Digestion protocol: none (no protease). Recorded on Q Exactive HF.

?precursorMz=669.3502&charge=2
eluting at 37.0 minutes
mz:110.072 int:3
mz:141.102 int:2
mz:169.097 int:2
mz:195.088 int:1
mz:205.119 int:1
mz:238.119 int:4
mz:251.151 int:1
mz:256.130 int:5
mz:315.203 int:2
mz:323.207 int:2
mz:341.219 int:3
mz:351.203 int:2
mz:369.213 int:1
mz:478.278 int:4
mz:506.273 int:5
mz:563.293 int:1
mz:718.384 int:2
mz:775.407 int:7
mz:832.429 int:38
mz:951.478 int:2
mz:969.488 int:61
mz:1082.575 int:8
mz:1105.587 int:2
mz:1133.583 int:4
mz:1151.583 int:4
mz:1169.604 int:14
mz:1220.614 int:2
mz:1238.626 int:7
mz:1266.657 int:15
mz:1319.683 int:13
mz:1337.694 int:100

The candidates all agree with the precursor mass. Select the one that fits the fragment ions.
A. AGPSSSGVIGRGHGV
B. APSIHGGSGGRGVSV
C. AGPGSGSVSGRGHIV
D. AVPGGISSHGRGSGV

Final answer: B, APSIHGGSGGRGVSV. The number of matched b and y ions is 2 for A, 15 for B, 2 for C and 2 for D.

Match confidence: almost certain, 99%
Peaks accounted for:
  110.072 imm. H
  141.102 a2
  169.097 b2
  195.088 internal-HG
  205.119 y2
  238.119 b3-H2O
  251.151 internal-IH
  256.130 b3
  341.219 a4
  351.203 b4-H2O
  369.213 b4
  478.278 a5
  506.273 b5
  563.293 b6
  718.384 y8
  775.407 y9
  832.429 y10
  951.478 y11-H2O
  969.488 y11
  1082.575 y12
  1105.587 a13
  1133.583 b13
  1169.604 y13
  1220.614 b14
  1266.657 y14
  1337.694 precursor